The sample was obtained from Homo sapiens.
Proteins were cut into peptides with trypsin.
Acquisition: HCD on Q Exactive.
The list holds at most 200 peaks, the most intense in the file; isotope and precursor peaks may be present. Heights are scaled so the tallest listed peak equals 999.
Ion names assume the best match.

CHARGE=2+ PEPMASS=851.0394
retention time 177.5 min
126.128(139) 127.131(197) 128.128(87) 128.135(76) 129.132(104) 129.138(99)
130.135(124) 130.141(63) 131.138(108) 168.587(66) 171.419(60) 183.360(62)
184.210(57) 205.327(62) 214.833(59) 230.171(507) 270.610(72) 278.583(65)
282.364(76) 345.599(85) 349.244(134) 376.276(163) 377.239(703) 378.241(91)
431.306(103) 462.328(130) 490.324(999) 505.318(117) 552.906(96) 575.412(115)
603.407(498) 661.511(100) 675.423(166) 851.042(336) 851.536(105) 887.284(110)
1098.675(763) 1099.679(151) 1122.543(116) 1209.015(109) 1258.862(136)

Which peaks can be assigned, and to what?
y1 (376.276), y2 (505.318), y4 (675.423), y8 (1098.675), b1 (377.239), b2 (490.324), b3 (603.407), a1 (349.244), a2 (462.328), a3 (575.412), precursor^2 (851.042), whole tag (230.171), reporter (126.128), reporter (127.131), reporter (128.128), reporter (128.135), reporter (129.132), reporter (129.138), reporter (130.135), reporter (130.141), reporter (131.138), b1 13C (378.241), y8 13C (1099.679)

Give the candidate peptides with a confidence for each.
[+229.1629]-FLIPVLNGLEK[+229.1629] [99%]

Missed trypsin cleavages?
There are none.

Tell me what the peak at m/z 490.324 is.
What appears at m/z 490.324 is b2, namely the first 2 residues (FL), charge 1+.